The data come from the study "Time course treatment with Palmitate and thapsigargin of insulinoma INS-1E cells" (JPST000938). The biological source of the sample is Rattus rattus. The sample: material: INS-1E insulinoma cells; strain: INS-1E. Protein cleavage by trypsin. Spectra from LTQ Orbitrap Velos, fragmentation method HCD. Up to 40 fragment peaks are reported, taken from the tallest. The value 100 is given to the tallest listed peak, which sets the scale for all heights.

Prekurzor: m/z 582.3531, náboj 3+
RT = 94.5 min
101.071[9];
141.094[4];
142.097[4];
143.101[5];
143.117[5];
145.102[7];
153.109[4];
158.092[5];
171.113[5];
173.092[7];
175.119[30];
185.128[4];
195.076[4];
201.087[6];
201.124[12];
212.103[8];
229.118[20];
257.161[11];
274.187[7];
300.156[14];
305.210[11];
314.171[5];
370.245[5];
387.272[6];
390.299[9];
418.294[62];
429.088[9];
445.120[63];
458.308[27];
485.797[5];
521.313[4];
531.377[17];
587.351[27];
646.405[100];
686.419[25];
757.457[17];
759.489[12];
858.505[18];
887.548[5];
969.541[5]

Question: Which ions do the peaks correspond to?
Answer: y1 +R at 175.119; y2 +V at 274.187; y3 +L at 387.272; y4 +A at 458.308; y5 +E at 587.351; y6 +V at 686.419; y7 +A at 757.457; y8 +T at 858.505; b1 +(itraq8)-I at 418.294; b2 +L at 531.377; b3 +D at 646.405; b4 +L at 759.489; b5 +Q at 887.548; y1-NH3 at 158.092; y2-NH3 at 257.161; y3-NH3 at 370.245; y9-NH3 at 969.541; a1 at 390.299; internal-AV-CO at 143.117; internal-AV at 171.113; internal-TA at 173.092; internal-AL at 185.128; internal-EA at 201.087; internal-LD-CO at 201.124; internal-LD at 229.118; internal-AVE at 300.156; internal-EAL at 314.171; immonium Q at 101.071; tag ion at 305.210

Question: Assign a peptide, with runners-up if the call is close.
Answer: (itraq8)-ILDLQTAVEALVR
Probability correct: 0.99
Not ruled out: none

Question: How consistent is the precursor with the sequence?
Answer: Referenced to the computed m/z of 582.3540, the error is -1.5 ppm.

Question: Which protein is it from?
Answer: Signal transducer and activator of transcription (Stat2, Q5XI26, Rattus norvegicus), residues 149 to 161.

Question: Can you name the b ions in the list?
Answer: b1, b2, b3, b4 and b5.